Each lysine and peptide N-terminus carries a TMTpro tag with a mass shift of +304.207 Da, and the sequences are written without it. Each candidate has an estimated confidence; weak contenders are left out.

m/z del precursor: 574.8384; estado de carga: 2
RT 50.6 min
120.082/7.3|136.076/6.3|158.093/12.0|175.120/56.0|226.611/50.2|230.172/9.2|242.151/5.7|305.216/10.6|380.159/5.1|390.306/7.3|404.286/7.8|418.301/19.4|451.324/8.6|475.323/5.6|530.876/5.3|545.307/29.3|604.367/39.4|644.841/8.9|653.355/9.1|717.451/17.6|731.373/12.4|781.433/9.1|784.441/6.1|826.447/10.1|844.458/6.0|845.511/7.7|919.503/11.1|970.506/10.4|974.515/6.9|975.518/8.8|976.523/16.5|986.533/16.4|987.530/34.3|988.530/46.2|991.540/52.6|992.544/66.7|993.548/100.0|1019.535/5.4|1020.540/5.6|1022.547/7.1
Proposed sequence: LGELQER 99%
Modifications: only the fixed ones | Molecular formula: C43[13C]7H86N12[15N]2O16 | Intensity explained: 29% | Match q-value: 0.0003 | Neutral mass: 1147.662 Da | Order taken from the database: none
Assigned peaks: 158.093 [y1-NH3] | 175.120 [y1] | 305.216 [tag ion] | 390.306 [a1] | 418.301 [b1] | 475.323 [b2] | 545.307 [y4] | 604.367 [b3] | 717.451 [b4] | 731.373 [y6] | 845.511 [b5]

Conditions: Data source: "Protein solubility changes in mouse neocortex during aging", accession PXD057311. Species: Mus musculus. Experimental condition: run type: fraction series; material: neocortex; fraction: basic pH fraction 54. For digestion, trypsin was used. The measurements used Orbitrap Exploris 480 as the mass spectrometer and HCD for fragmentation.